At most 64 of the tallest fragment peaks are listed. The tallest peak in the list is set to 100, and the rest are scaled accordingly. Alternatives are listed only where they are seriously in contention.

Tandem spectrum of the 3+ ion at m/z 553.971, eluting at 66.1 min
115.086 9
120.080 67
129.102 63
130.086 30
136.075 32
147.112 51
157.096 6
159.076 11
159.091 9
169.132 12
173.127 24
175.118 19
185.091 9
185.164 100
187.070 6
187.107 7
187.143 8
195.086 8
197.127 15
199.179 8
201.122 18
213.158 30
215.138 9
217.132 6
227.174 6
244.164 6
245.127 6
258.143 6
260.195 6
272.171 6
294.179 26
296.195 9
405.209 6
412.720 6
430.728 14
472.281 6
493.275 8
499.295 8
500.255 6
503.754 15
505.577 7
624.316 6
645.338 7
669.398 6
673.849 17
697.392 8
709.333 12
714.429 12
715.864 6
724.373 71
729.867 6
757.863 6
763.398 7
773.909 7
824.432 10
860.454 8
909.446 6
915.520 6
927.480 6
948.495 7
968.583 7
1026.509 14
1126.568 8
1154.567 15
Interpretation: LVTGANRPVQMAQFK (confidence 99%)
Calculated mass: 1658.8926 Da | Share of listed intensity explained: 62% | Backbone bonds with an ion: 9 of 14 | From protein: Mitochondrial calcium uptake 2 (MICU2, A0A671WPM2) | Position in protein: 323-337 | Measured neutral mass: 1658.891 Da
Fragment matches:
115.086 9 n/a
120.080 67 Imm-F
129.102 63 y1-18
130.086 30 y1-17
136.075 32 n/a
147.112 51 y1
157.096 6 n/a
159.076 11 internal TG
159.091 9 n/a
169.132 12 internal PV-28
173.127 24 internal VT-28
175.118 19 n/a
185.091 9 n/a
185.164 100 a2
187.070 6 n/a
187.107 7 n/a
187.143 8 n/a
195.086 8 n/a
197.127 15 internal PV
199.179 8 n/a
201.122 18 internal VT
213.158 30 b2
215.138 9 n/a
217.132 6 n/a
227.174 6 n/a
244.164 6 n/a
245.127 6 n/a
258.143 6 internal VTG
260.195 6 n/a
272.171 6 n/a
294.179 26 y2
296.195 9 b3-18
405.209 6 y3-17
412.720 6 n/a
430.728 14 n/a
472.281 6 n/a
493.275 8 y4
499.295 8 n/a
500.255 6 n/a
503.754 15 n/a
505.577 7 n/a
624.316 6 y5
645.338 7 y11^2
669.398 6 n/a
673.849 17 y12^2
697.392 8 n/a
709.333 12 n/a
714.429 12 n/a
715.864 6 y13-17^2
724.373 71 y13^2
729.867 6 n/a
757.863 6 n/a
763.398 7 n/a
773.909 7 y14^2
824.432 10 n/a
860.454 8 n/a
909.446 6 n/a
915.520 6 n/a
927.480 6 n/a
948.495 7 y8
968.583 7 n/a
1026.509 14 n/a
1126.568 8 n/a
1154.567 15 n/a

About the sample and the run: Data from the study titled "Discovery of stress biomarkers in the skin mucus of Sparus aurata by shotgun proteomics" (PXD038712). The sample derives from Sparus aurata. Experimental condition: material: skin mucus; treatment: hypoxia. The enzyme used for digestion was trypsin. Note that the instrument was Q Exactive.